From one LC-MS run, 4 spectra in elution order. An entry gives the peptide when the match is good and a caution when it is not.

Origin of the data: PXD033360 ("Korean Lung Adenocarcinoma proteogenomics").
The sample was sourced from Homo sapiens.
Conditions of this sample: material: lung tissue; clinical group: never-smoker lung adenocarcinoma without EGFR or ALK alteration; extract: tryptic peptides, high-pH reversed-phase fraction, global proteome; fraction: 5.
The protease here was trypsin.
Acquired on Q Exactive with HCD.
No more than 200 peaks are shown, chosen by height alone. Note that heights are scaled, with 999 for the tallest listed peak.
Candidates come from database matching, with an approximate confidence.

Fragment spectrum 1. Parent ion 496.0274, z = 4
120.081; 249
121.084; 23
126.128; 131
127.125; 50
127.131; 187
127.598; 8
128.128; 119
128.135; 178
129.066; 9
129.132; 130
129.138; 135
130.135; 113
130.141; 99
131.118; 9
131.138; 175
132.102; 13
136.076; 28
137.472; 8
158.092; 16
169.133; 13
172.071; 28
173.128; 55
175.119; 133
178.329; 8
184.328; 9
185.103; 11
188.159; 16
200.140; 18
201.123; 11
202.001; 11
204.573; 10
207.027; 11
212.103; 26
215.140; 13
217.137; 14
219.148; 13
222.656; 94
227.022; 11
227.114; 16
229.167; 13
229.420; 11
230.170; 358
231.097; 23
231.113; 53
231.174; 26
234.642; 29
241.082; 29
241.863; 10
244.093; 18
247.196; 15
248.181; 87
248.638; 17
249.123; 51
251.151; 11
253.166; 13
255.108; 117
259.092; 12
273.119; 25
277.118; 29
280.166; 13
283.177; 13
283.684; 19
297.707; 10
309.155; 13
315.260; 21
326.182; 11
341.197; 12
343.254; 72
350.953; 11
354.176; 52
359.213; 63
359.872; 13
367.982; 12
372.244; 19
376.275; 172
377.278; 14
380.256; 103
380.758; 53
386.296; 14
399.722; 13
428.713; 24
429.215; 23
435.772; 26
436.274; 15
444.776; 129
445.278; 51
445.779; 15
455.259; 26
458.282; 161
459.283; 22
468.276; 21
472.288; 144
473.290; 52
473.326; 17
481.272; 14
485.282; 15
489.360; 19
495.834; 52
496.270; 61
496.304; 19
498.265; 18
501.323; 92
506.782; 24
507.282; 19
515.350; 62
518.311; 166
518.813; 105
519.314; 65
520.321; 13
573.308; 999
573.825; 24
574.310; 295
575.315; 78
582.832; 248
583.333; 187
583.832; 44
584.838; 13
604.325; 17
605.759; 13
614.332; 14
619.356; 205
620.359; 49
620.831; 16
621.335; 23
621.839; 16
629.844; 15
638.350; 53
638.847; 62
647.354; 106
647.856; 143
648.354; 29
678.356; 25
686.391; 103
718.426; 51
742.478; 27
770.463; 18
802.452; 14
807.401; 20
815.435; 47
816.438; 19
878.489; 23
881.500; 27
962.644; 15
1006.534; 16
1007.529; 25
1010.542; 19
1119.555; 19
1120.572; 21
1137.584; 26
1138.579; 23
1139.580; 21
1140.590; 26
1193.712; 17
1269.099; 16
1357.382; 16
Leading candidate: [TMT6plex]-LDDIEEFENIRK[TMT6plex] isolated at M+2 - near certain
Fragment assignments:
b3: 573.308
tag ion: 230.170
b3 iso1: 574.310
immonium F: 120.081
y7++: 582.832
reporter ion: 127.131
y7++ iso1: 583.333
reporter ion: 128.135
reporter ion: 131.138
y1: 376.275
y6++: 518.311
b2: 458.282
y8++ iso1: 647.856
reporter ion: 129.138
reporter ion: 126.128
reporter ion: 129.132
y5++: 444.776
reporter ion: 128.128
reporter ion: 130.135
y8++: 647.354
y6++ iso1: 518.813
b4: 686.391
y4++: 380.256
reporter ion: 130.141
b3 iso2: 575.315
b1: 343.254
y6++ iso2: 519.314
y2-NH3: 515.350
y8-H2O++ iso1: 638.847
y8-H2O++: 638.350
y4++ iso1: 380.758
y5++ iso1: 445.278
internal-EF-CO: 249.123
reporter ion: 127.125
b5: 815.435
y7++ iso2: 583.832
internal-EE-H2O: 241.082
internal-EF: 277.118
y8++ iso2: 648.354
y4-NH3: 742.478
tag ion iso1: 231.174
y5-H2O++: 435.772
y7-H2O++: 573.825
immonium F iso1: 121.084
internal-EE-CO: 231.097
b2 iso1: 459.283
a1: 315.260
b5 iso1: 816.438
internal-EN: 244.093
y5++ iso2: 445.779
y5-H2O++ iso1: 436.274
y1 iso1: 377.278
internal-EE: 259.092

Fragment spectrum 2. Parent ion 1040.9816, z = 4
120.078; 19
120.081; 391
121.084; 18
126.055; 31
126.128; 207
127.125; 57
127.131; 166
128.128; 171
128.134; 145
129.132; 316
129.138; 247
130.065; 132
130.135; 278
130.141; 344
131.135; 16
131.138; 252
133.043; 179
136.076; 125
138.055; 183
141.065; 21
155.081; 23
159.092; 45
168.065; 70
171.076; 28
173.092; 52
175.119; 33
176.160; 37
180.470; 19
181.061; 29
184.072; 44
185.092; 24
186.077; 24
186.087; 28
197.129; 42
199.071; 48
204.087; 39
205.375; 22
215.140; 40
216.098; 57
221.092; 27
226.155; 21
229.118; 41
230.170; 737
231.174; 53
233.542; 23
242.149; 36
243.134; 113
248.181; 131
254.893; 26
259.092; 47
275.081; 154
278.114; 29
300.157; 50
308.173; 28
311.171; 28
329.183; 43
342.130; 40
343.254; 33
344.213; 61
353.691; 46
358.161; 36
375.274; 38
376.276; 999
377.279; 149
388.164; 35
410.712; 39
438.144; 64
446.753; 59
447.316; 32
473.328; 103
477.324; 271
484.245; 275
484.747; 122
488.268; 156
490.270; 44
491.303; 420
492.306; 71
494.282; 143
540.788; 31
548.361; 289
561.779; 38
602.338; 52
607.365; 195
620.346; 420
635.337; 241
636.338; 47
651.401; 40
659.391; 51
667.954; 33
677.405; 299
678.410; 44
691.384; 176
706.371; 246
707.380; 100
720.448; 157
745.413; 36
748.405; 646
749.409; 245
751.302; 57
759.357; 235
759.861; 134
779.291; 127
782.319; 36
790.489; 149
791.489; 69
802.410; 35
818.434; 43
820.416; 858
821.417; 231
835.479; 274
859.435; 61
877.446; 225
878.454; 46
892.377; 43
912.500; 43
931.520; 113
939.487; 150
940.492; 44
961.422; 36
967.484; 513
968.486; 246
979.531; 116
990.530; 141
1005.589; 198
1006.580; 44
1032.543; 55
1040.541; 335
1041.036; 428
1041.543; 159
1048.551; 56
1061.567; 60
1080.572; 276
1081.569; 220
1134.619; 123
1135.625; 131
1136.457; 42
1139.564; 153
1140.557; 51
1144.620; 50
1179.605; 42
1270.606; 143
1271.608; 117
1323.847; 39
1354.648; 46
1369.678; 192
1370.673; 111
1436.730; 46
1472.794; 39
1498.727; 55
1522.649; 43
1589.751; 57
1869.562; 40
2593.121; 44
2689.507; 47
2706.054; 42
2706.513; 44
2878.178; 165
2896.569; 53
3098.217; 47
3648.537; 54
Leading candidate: [TMT6plex]-NGSFANFLC[Carbamidomethyl]NYAPDEDQGHLEDSWTALEGAEDK[TMT6plex] isolated at M+2 - near certain
Fragment assignments:
y1: 376.276
b6: 820.416
tag ion: 230.170
y5: 748.405
b7: 967.484
y2: 491.303
y3: 620.346
immonium F: 120.081
reporter ion: 130.141
reporter ion: 129.132
reporter ion: 130.135
b8: 1080.572
reporter ion: 131.138
reporter ion: 129.138
b5: 706.371
b7 iso1: 968.486
y5 iso1: 749.409
b4: 635.337
b6 iso1: 821.417
y6: 877.446
b8 iso1: 1081.569
reporter ion: 126.128
immonium C(cam): 133.043
y4: 691.384
reporter ion: 128.128
reporter ion: 127.131
b3: 488.268
internal-C[Carbamidomethyl]N: 275.081
a7: 939.487
y1 iso1: 377.279
reporter ion: 128.134
y7: 990.530
immonium Y: 136.076
internal-LE: 243.134
b5 iso1: 707.380
y2 iso1: 492.306
internal-C[Carbamidomethyl]NY: 438.144
y6-H2O: 859.435
b1: 344.213
y8: 1061.567
reporter ion: 127.125
tag ion iso1: 231.174
internal-TA: 173.092
y3-H2O: 602.338
internal-LEG: 300.157
b4 iso1: 636.338
y6 iso1: 878.454
b10: 1354.648
immonium W: 159.092
a7 iso1: 940.492
internal-LE-CO: 215.140
internal-PDE: 342.130
internal-LED: 358.161
internal-LC[Carbamidomethyl]N: 388.164
b6-H2O: 802.410
internal-NY: 278.114
internal-GHL: 308.173
internal-AN: 186.087
internal-TA-H2O: 155.081
immonium F iso1: 121.084
reporter ion: 131.135

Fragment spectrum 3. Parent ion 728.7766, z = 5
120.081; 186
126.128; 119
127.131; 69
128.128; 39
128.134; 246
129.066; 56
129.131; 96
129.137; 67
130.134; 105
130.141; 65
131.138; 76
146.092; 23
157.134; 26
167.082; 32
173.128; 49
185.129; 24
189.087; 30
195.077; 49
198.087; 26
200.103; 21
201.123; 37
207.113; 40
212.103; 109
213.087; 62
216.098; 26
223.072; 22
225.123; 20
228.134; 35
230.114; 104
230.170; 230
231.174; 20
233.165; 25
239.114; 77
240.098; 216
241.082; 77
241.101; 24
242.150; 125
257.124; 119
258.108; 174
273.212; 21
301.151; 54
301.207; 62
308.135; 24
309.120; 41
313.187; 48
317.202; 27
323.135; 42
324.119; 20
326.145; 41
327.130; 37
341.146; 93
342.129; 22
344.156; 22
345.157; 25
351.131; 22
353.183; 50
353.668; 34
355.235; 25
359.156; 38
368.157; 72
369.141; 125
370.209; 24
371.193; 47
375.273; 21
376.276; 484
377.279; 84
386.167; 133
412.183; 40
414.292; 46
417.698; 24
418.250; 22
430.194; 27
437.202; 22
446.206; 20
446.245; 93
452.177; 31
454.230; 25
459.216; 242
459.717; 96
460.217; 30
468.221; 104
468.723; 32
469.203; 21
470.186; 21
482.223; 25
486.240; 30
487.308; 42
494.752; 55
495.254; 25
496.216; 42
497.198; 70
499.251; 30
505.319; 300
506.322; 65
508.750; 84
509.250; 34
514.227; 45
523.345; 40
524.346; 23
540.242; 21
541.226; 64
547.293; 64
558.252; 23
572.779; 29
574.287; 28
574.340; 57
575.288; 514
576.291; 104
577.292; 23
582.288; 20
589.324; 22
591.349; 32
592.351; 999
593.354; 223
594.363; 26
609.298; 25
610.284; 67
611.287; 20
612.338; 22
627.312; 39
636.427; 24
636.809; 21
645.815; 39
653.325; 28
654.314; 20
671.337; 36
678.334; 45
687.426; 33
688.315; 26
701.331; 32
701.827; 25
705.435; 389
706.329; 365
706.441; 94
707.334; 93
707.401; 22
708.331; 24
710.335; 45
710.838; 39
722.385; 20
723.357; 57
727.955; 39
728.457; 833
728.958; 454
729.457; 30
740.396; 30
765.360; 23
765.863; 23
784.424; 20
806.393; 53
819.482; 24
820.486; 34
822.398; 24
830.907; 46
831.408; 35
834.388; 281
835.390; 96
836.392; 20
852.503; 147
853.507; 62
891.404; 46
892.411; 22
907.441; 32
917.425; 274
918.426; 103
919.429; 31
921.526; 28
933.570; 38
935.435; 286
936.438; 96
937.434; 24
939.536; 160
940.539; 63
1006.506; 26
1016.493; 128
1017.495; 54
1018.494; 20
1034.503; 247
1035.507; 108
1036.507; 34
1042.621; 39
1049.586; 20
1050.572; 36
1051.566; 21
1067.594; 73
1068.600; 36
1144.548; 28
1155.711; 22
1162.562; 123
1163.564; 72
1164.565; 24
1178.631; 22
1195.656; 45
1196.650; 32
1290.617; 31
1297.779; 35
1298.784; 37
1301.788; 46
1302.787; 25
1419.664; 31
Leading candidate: [TMT6plex]-SEEMQTVQQEQLLQETQALQQSFLSEK[TMT6plex] isolated at M+1 - likely; alternatively [TMT6plex]-SEEMQTVQQEQLLQETQ[Deamidated]ALQQSFLSEK[TMT6plex] - long shot
A deamidated peptide is hard to tell from a heavier isotope of the unmodified one.
Fragment assignments under the best match:
y3: 592.351
b3: 575.288
y1: 376.276
y4: 705.435
b4: 706.329
y2: 505.319
b6: 935.435
b5: 834.388
b6-H2O: 917.425
b7: 1034.503
reporter ion: 128.134
tag ion: 230.170
y3 iso1: 593.354
internal-QE-H2O: 240.098
immonium F: 120.081
internal-QE: 258.108
y6: 939.536
y5: 852.503
internal-QQE: 386.167
b7-H2O: 1016.493
internal-QL: 242.150
b8: 1162.562
internal-QQ: 257.124
reporter ion: 126.128
internal-QT-H2O: 212.103
b7 iso1: 1035.507
reporter ion: 130.134
b3 iso1: 576.291
internal-QT: 230.114
b6-H2O iso1: 918.426
reporter ion: 129.131
b6 iso1: 936.438
b5 iso1: 835.390
y4 iso1: 706.441
internal-QET-H2O: 341.146
b4 iso1: 707.334
b2: 446.245
y1 iso1: 377.279
reporter ion: 131.138
y7: 1067.594
internal-QQE-H2O: 368.157
b8 iso1: 1163.564
reporter ion: 127.131
reporter ion: 129.137
y2 iso1: 506.322
reporter ion: 130.141
a3: 547.293
y6 iso1: 940.539
y5 iso1: 853.507
y3-H2O: 574.340
b7-H2O iso1: 1017.495
internal-TQA: 301.151
a5: 806.393
internal-EQL-H2O: 353.183
internal-TV-CO: 173.128
internal-QAL: 313.187
internal-EQL: 371.193
a4: 678.334
y8: 1195.656
internal-QQEQ: 514.227
y2-H2O: 487.308
internal-QQS-H2O: 326.145
reporter ion: 128.128
internal-QET: 359.156
internal-TV: 201.123
y7-NH3: 1050.572
y7 iso1: 1068.600
internal-VQ: 228.134
b7 iso2: 1036.507
y4-H2O: 687.426
y8 iso1: 1196.650
a6: 907.441
b9: 1290.617
b10: 1419.664
b6-H2O iso2: 919.429
internal-QEQL: 499.251
y6-H2O: 921.526
b8-H2O: 1144.548
internal-ETQA: 430.194
b1: 317.202
b4-H2O: 688.315
internal-QS: 216.098
internal-QS-H2O: 198.087
y3 iso2: 594.363
internal-AL-CO: 157.134
a7: 1006.506
internal-QLL: 355.235
internal-AL: 185.129
internal-QE-H2O iso1: 241.101
internal-LQQ: 370.209
b8 iso2: 1164.565
b4 iso2: 708.331
b6 iso2: 937.434
b3 iso2: 577.292
y8-NH3: 1178.631
a2: 418.250
y8-H2O++: 589.324
internal-QQS: 344.156
internal-QA: 200.103
y7-NH3 iso1: 1051.566
y7-H2O: 1049.586
b5 iso2: 836.392
b7-H2O iso2: 1018.494
tag ion iso1: 231.174

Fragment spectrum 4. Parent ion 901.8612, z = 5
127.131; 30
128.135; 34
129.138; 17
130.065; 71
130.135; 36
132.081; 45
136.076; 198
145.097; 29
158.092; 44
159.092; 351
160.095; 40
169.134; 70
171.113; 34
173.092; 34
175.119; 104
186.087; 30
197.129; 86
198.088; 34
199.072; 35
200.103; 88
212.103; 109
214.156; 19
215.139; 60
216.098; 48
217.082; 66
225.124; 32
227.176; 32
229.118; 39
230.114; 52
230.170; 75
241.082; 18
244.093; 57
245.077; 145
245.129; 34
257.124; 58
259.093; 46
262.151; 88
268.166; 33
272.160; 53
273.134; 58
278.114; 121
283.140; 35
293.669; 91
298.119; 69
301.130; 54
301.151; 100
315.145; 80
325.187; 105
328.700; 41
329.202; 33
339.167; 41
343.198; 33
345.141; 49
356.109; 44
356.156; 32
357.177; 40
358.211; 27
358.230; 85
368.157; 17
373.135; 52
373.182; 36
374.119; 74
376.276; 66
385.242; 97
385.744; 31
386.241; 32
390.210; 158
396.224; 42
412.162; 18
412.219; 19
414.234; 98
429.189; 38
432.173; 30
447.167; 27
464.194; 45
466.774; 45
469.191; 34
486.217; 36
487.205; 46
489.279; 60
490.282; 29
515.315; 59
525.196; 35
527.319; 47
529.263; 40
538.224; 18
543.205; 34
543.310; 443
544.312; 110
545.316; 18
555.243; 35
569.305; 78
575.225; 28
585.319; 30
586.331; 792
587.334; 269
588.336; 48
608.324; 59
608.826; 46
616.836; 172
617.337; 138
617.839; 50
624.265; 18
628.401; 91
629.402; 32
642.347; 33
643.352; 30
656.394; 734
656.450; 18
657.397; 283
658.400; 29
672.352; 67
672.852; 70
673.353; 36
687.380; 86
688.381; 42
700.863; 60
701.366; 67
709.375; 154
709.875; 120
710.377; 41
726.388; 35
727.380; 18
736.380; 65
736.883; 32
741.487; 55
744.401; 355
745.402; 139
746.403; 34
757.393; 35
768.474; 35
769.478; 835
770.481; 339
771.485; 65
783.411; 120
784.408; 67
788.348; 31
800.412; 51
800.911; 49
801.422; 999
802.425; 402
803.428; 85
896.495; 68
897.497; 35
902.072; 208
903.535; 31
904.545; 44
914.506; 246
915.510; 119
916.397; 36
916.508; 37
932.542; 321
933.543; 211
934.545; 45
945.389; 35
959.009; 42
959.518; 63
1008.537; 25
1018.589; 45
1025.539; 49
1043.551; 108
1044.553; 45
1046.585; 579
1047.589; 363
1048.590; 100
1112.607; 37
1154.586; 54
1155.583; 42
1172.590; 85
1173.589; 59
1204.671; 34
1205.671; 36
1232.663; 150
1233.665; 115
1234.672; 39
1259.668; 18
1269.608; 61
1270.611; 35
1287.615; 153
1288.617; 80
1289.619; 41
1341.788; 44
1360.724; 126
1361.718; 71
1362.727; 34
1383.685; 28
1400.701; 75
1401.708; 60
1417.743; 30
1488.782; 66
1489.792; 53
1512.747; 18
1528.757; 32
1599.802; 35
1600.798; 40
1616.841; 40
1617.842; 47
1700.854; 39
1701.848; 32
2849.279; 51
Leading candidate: [TMT6plex]-QGQIIYNWQGAQSTQDEVAASAILTAQLDEELGGTPVQSR isolated at M+3 - near certain
Fragment assignments:
y8: 801.422
b5: 769.478
y5: 586.331
b4: 656.394
b7: 1046.585
b3: 543.310
y8 iso1: 802.425
b7 iso1: 1047.589
y7: 744.401
immonium W: 159.092
b5 iso1: 770.481
b6: 932.542
b4 iso1: 657.397
y5 iso1: 587.334
y9: 914.506
b6 iso1: 933.543
immonium Y: 136.076
y3: 390.210
y12: 1287.615
b8: 1232.663
internal-DE: 245.077
y7 iso1: 745.402
b9: 1360.724
internal-YN: 278.114
y8-H2O: 783.411
y9 iso1: 915.510
b8 iso1: 1233.665
b3 iso1: 544.312
internal-TQ-H2O: 212.103
y10: 1043.551
internal-PVQ: 325.187
y1: 175.119
internal-TAQ: 301.151
b7 iso2: 1048.590
internal-LTAQ: 414.234
internal-SAIL: 385.242
a4: 628.401
y5++: 293.669
internal-AQ: 200.103
y2: 262.151
internal-PV: 197.129
y6: 687.380
y8 iso2: 803.428
y11: 1172.590
b1: 358.230
y12 iso1: 1288.617
internal-WQ: 315.145
y5-NH3: 569.305
y13: 1400.701
tag ion: 230.170
internal-DEE: 374.119
b9 iso1: 1361.718
internal-PV-CO: 169.134
y9-H2O: 896.495
y8-H2O iso1: 784.408
internal-DE-CO: 217.082
b11: 1488.782
b5 iso2: 771.485
y12-H2O: 1269.608
internal-LT: 215.139
y13 iso1: 1401.708
y4: 489.279
y11 iso1: 1173.589
a3: 515.315
internal-QGA: 257.124
internal-NW-CO: 273.134
internal-QD: 244.093
a5: 741.487
internal-NW: 301.130
y11-H2O: 1154.586
b11 iso1: 1489.792
internal-SAI: 272.160
internal-TQ: 230.114
internal-QDE: 373.135
internal-TQD: 345.141
y10-H2O: 1025.539
internal-QS: 216.098
y5 iso2: 588.336
b12 iso1: 1617.842
internal-EE: 259.093
internal-LDEE: 487.205
internal-YNW: 464.194
a7: 1018.589
y10 iso1: 1044.553
b6 iso2: 934.545
internal-DEE-H2O: 356.109
y1-NH3: 158.092
a6: 904.545
y6 iso1: 688.381
y11-H2O iso1: 1155.583
y12 iso2: 1289.619
immonium W iso1: 160.095
internal-QLD: 357.177
b12: 1616.841
y15 iso1: 1600.798
y16: 1700.854
b8 iso2: 1234.672
internal-EV: 229.118
internal-NWQ: 429.189
y9 iso2: 916.508
internal-QLDE: 486.217
a8 iso1: 1205.671
y3-NH3: 373.182
reporter ion: 130.135
y7-H2O: 726.388
y9-H2O iso1: 897.497
y15: 1599.802
y12-H2O iso1: 1270.611
internal-TAQ-H2O: 283.140
reporter ion: 128.135
y7 iso2: 746.403
internal-VA: 171.113
internal-TA: 173.092
b9 iso2: 1362.727
internal-QS-H2O: 198.088
a8: 1204.671
internal-ASAI: 343.198
a4 iso1: 629.402
internal-II: 227.176
y14: 1528.757
y16 iso1: 1701.848
b10: 1417.743
reporter ion: 127.131
internal-GQ: 186.087
internal-STQD: 432.173
y4 iso1: 490.282
internal-TA-CO: 145.097
b4 iso2: 658.400
y13-NH3: 1383.685
internal-PVQS: 412.219
internal-EE-H2O: 241.082
y7-NH3: 727.380
b3 iso2: 545.316
reporter ion: 129.138